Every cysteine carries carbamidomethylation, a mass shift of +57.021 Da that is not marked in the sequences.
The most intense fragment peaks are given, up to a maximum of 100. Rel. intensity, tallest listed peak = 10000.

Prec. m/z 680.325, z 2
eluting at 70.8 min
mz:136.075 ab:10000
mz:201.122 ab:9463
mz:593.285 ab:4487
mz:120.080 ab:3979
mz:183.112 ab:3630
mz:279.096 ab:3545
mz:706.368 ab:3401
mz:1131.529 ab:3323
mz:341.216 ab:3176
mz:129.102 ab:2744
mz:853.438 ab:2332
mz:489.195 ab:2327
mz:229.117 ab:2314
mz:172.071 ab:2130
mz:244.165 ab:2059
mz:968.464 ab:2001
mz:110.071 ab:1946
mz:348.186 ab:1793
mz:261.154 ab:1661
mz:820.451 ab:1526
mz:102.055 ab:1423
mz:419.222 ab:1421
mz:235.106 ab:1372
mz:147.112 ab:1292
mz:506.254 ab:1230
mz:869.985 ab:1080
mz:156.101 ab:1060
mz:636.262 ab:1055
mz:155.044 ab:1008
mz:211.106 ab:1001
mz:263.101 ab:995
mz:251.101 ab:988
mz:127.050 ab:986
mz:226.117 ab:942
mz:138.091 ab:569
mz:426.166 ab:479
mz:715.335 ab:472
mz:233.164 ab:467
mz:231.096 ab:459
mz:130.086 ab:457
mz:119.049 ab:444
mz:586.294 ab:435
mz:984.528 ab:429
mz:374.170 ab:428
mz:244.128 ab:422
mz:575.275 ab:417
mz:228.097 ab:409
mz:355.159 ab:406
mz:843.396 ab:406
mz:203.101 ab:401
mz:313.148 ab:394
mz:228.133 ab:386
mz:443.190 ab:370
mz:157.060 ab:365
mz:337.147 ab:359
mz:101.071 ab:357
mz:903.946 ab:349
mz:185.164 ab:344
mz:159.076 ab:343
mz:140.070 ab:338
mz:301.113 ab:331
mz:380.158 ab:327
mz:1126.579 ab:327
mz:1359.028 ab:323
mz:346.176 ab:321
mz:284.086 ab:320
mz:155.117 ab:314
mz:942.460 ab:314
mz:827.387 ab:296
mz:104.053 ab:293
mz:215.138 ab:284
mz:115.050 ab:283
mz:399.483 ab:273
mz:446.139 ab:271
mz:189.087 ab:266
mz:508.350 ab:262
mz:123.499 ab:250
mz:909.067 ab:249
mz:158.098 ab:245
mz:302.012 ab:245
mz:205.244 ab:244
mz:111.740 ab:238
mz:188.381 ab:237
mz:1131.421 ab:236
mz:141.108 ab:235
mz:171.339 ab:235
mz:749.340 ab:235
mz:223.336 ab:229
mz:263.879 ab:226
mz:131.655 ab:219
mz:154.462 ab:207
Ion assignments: a1 102.055, imm F 120.080, y1-18 129.102, y1-17 130.086, imm Y 136.075, y1 147.112, internal-SA 159.076, a2 201.122, b2-18 211.106, b2 229.117, internal-DF-28 235.106, y2-17 244.128, internal-YD-28 251.101, y2 261.154, internal-DF 263.101, internal-YD 279.096, y3 348.186, b3-18 374.170, y4 419.222, internal-YDF 426.166, b4-18 489.195, y5 506.254, y6-18 575.275, y6 593.285, b5-18 636.262, y7 706.368, b6-18 749.340, y8 853.438, y9 968.464, y10 1131.529
First choice: EVYDFLSSASNK, 0.99
Calculated mass: 1358.6354 Da
Explained intensity: 65%
Bonds covered: 10 of 11
Protein match: Aconitate hydratase, mitochondrial (bma-aco-2.5, A0A0J9Y9D6)

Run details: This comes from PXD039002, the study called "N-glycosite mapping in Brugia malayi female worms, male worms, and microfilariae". The origin of the sample is Brugia malayi. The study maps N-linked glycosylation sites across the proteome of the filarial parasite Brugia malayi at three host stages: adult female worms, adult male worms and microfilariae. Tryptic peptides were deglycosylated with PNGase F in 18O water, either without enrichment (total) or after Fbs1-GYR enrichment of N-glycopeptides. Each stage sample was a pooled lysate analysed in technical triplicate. Digested with trypsin. The peptide ions were fragmented by HCD; the mass spectrometer was Q Exactive.